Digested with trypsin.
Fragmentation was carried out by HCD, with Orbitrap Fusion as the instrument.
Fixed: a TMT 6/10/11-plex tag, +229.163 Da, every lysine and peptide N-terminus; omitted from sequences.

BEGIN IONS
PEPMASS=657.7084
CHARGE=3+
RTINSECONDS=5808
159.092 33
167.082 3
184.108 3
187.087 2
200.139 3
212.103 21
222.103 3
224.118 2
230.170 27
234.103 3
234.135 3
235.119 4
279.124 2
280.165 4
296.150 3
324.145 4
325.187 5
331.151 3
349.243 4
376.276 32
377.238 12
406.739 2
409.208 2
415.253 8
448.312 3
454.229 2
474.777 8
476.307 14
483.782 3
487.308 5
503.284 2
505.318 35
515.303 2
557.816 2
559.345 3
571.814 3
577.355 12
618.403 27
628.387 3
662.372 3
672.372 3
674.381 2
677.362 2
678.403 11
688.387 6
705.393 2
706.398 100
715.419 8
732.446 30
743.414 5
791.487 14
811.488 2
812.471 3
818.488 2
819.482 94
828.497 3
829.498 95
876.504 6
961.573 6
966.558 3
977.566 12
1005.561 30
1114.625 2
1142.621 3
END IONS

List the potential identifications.
FVTEIWHPNIEK
Certainty: confident, 99%

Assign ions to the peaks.
159.092: immonium W; 184.108: PN-CO internal; 212.103: PN internal; 230.170: intact tag; 235.119: HP internal; 296.150: WH-CO internal; 324.145: WH internal; 325.187: PNI internal; 349.243: a1; 376.276: y1; 377.238: b1; 406.739: y5-NH3^2+; 415.253: y5^2+; 448.312: a2; 454.229: PNIE internal; 474.777: y6-H2O^2+; 476.307: b2; 483.782: y6^2+; 487.308: y2-H2O; 505.318: y2; 559.345: b3-H2O; 571.814: b7^2+; 577.355: b3; 618.403: y3; 677.362: b9^2+; 678.403: a4; 688.387: b4-H2O; 706.398: b4; 715.419: y4-NH3; 732.446: y4; 791.487: a5; 811.488: y5-H2O; 812.471: y5-NH3; 819.482: b5; 829.498: y5; 966.558: y6; 977.566: a6; 1005.561: b6; 1114.625: a7; 1142.621: b7

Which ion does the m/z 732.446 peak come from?
The peak at m/z 732.446 is assigned to y4, which represents the last 4 residues (NIEK), charge 1+.

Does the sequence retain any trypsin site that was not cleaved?
There are none.

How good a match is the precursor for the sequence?
Theoretical m/z 657.7083; mass error +0.1 ppm.